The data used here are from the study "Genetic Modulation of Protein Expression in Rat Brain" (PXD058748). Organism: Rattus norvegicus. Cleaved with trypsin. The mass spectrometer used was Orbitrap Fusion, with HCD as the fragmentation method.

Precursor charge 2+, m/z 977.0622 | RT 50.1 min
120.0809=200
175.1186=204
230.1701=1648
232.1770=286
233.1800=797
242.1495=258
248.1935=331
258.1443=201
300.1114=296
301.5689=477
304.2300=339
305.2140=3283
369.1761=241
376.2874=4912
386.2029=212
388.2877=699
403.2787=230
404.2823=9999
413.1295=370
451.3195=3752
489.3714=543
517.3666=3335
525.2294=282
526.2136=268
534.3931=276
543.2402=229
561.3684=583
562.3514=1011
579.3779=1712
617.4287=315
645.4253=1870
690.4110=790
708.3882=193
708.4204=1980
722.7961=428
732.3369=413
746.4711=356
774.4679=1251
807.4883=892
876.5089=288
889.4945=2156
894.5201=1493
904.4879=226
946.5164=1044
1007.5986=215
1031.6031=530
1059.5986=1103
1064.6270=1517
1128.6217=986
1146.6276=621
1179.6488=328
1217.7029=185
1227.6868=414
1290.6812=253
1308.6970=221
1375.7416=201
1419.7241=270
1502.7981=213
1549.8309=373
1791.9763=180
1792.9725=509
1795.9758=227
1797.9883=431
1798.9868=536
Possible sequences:
  (+304.21)-VIQEDGLSVEQK(+304.21) 0.99
Modified residues: a TMTpro tag on the N-terminus and a TMTpro tag on K12; Elemental formula: C73[13C]14H147N17[15N]4O28; Calculated monoisotopic mass: 1952.1076 Da; Explained intensity: 82%; Bond coverage: 11 of 11; Organism: Rattus norvegicus; Neutral mass: 1952.110 Da; Residues whose order the peaks leave open: none
Fragment ions:
242.1495: int(IQ)
258.1443: int(GLS)
305.2140: cleaved tag
376.2874: a1+
404.2823: b1+
451.3195: y1+
489.3714: a2+
517.3666: b2+
561.3684: y2-H2O+
562.3514: y2-NH3+
579.3779: y2+
617.4287: a3+
645.4253: b3+
690.4110: y3-H2O+
708.4204: y3+
746.4711: a4+
774.4679: b4+
807.4883: y4+
876.5089: y5-H2O+
889.4945: b5+
894.5201: y5+
946.5164: b6+
1007.5986: y6+
1031.6031: a7+
1059.5986: b7+
1064.6270: y7+
1128.6217: b8-H2O+
1146.6276: b8+
1179.6488: y8+
1227.6868: b9-H2O+
1290.6812: y9-H2O+
1308.6970: y9+
1419.7241: y10-NH3+
1502.7981: b11+
1549.8309: y11+